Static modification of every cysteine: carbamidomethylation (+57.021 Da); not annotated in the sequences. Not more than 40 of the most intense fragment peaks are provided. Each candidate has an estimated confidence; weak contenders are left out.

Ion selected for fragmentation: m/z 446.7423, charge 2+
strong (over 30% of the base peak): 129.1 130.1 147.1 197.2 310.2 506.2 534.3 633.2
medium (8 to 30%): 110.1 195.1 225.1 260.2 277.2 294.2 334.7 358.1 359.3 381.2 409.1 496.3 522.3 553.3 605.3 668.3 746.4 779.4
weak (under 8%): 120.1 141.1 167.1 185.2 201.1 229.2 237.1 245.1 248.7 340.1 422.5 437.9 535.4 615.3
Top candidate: IDELFQK
Confidence in the match: 0.65
Interpreted peaks: 147.1 y1; 422.5 y3; 779.4 y6; 229.2 b2; 358.1 b3; 746.4 b6; 129.1 y1-H2O; 340.1 b3-H2O; 201.1 a2; 437.9 prec-H2O 2+; 120.1 imm F

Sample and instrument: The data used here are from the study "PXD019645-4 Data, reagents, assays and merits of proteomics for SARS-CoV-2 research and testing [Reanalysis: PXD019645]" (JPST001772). Proteins were proteolysed with trypsin. The instrument in this experiment was Orbitrap Fusion Lumos. Fragments were measured at unit resolution, so match them within 0.5 m/z.